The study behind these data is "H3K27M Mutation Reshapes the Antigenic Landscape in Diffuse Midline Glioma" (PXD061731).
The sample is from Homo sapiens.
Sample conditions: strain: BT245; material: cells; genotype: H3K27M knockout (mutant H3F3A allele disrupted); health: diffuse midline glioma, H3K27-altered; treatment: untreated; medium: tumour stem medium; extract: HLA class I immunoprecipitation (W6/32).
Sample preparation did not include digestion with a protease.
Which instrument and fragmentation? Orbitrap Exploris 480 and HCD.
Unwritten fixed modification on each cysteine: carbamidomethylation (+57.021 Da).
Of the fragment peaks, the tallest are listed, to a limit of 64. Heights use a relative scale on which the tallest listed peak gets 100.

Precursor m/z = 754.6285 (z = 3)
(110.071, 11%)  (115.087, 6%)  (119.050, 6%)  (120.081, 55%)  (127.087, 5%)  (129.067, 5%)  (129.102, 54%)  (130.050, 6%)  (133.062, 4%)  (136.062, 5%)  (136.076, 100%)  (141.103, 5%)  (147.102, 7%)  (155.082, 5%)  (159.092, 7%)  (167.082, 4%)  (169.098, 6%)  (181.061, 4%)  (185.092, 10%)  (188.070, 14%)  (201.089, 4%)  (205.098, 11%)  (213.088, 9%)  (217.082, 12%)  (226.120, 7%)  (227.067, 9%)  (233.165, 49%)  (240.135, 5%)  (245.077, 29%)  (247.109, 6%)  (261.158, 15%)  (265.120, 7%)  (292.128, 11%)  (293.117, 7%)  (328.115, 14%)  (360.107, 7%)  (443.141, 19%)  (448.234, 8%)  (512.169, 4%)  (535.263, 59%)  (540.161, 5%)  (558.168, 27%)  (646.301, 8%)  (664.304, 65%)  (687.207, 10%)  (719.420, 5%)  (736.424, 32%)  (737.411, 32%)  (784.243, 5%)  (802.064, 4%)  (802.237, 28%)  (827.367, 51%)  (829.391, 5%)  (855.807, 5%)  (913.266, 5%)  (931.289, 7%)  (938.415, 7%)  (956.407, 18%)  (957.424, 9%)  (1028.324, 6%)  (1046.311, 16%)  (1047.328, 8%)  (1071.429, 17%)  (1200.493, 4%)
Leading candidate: FLPDDDDEDEDEYESRSW
Match probability: 0.99
Lower-ranked matches: none close
Modified residues: none
Formula: C96H128N22O42
Theoretical neutral mass: 2260.8556 Da
Error: +3.5 ppm
Share of listed intensity explained: 63%
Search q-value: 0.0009
Source protein: RNA-binding protein 27 (RBM27, Q9P2N5)
Species: Homo sapiens
Residues whose order the peaks leave open: F1-L2, P3-D9
Peak labels:
(110.071, 11%)(unassigned)  (115.087, 6%)(unassigned)  (119.050, 6%)(unassigned)  (120.081, 55%)(F immonium)  (127.087, 5%)(unassigned)  (129.067, 5%)(unassigned)  (129.102, 54%)(unassigned)  (130.050, 6%)(unassigned)  (133.062, 4%)(unassigned)  (136.062, 5%)(unassigned)  (136.076, 100%)(Y immonium)  (141.103, 5%)(unassigned)  (147.102, 7%)(unassigned)  (155.082, 5%)(unassigned)  (159.092, 7%)(W immonium)  (167.082, 4%)(unassigned)  (169.098, 6%)(unassigned)  (181.061, 4%)(unassigned)  (185.092, 10%)(int PD-CO)  (188.070, 14%)(unassigned)  (201.089, 4%)(unassigned)  (205.098, 11%)(y_1+)  (213.088, 9%)(int PD)  (217.082, 12%)(int ES)  (226.120, 7%)(unassigned)  (227.067, 9%)(int DE-H2O)  (233.165, 49%)(a_2+)  (240.135, 5%)(unassigned)  (245.077, 29%)(int DE)  (247.109, 6%)(unassigned)  (261.158, 15%)(b_2+)  (265.120, 7%)(unassigned)  (292.128, 11%)(y_2+)  (293.117, 7%)(unassigned)  (328.115, 14%)(int PDD)  (360.107, 7%)(unassigned)  (443.141, 19%)(int PDDD)  (448.234, 8%)(y_3+)  (512.169, 4%)(unassigned)  (535.263, 59%)(y_4+)  (540.161, 5%)(unassigned)  (558.168, 27%)(int PDDDD)  (646.301, 8%)(y_5-H2O+)  (664.304, 65%)(y_5+)  (687.207, 10%)(int PDDDDE)  (719.420, 5%)(unassigned)  (736.424, 32%)(unassigned)  (737.411, 32%)(unassigned)  (784.243, 5%)(unassigned)  (802.064, 4%)(unassigned)  (802.237, 28%)(unassigned)  (827.367, 51%)(y_6+)  (829.391, 5%)(unassigned)  (855.807, 5%)(unassigned)  (913.266, 5%)(unassigned)  (931.289, 7%)(unassigned)  (938.415, 7%)(y_7-H2O+)  (956.407, 18%)(y_7+)  (957.424, 9%)(unassigned)  (1028.324, 6%)(unassigned)  (1046.311, 16%)(unassigned)  (1047.328, 8%)(unassigned)  (1071.429, 17%)(y_8+)  (1200.493, 4%)(y_9+)